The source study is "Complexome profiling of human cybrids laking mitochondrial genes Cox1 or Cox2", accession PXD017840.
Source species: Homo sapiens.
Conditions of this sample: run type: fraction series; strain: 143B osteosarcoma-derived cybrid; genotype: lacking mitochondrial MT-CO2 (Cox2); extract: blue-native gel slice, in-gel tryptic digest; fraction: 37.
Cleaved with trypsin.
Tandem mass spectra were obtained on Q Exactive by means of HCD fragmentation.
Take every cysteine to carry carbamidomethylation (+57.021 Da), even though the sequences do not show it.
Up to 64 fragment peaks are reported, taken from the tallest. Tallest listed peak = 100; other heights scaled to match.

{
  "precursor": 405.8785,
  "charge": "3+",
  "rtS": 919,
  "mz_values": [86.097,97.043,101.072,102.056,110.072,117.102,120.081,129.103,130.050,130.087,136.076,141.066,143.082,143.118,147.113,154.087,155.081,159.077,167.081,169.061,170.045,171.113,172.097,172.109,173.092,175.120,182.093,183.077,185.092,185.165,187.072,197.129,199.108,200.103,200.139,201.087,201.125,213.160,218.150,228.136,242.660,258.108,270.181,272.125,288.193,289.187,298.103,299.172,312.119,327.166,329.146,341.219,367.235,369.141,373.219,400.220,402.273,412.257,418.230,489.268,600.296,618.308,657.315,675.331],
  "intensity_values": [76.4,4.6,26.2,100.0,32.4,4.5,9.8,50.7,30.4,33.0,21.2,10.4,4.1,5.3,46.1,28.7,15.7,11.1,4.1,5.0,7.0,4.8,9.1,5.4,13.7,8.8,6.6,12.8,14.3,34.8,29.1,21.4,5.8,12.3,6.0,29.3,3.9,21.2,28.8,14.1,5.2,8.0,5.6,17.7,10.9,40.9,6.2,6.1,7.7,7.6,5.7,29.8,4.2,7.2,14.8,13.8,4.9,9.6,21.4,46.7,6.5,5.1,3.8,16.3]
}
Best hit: IVQAEGEAEAAK
Match confidence: confident
Molecular formula: C51H86N14O20; Precursor error: -0.5 ppm; Matched intensity: 59%; Bonds covered: 10 of 11; Protein: Prohibitin-2 (PHB2, Q99623); Stretches of unproven order: I1-V2
Explained peaks:
immonium L/I	86.097
immonium Q	101.072
immonium E	102.056
y1-H2O	129.103
y1-NH3	130.087
y1	147.113
a2	185.165
y2-H2O	200.139
y2-NH3	201.125
b2	213.160
y2	218.150
int AEG	258.108
int AEA	272.125
y3	289.187
int VQA	299.172
int QAE	329.146
b3	341.219
y4-H2O	400.220
b4	412.257
y4	418.230
y5	489.268
y6-H2O	600.296
y6	618.308
y7-H2O	657.315
y7	675.331